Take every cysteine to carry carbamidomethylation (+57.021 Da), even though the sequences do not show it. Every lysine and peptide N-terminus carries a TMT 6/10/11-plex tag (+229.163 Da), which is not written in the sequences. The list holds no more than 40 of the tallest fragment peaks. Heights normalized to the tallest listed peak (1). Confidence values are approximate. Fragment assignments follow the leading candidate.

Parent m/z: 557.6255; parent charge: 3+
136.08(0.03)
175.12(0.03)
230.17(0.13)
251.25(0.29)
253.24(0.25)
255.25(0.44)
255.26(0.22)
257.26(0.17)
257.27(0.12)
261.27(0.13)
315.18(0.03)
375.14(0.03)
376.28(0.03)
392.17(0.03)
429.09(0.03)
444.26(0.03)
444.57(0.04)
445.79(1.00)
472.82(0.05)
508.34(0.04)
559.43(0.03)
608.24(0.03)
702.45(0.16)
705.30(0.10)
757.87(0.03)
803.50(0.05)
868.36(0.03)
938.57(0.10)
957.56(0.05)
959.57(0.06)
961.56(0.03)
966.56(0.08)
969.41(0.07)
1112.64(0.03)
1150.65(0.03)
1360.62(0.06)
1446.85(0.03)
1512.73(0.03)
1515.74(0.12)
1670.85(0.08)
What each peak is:
y1 +R	175.12
y3 +CG	392.17
y5 +SE	608.24
y6 +P	705.30
y7 +Y	868.36
y8 +T	969.41
b2 +KD	702.45
b3 +T	803.50
b4 +Y	966.56
b6 +PS	1150.65
y3-NH3	375.14
a1	559.43
a4	938.57
p	1670.85
Y immonium	136.08
cleaved tag	230.17
Best hit: KDTYPSECGR
How sure: 0.99
PTMs: only the fixed ones
Calculated mass: 1669.8500 Da
Error: +2.8 ppm
Explained intensity: 23%
Protein match: Phosphoglucomutase 2 (A0A3Q2G2J3)
Protein's organism: Cyprinodon variegatus
Measured neutral mass: 1669.855 Da

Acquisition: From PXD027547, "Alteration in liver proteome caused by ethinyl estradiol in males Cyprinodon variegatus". Taxon: Cyprinodon variegatus. Experimental condition: run type: fraction series; material: liver; sex: male; TMT mix: 5 ethinyl estradiol 100 ng/L pools and 5 solvent control (DMSO) pools; time: 7 days exposure. Proteolytic enzyme: trypsin. Acquisition instrument: LTQ Orbitrap Elite.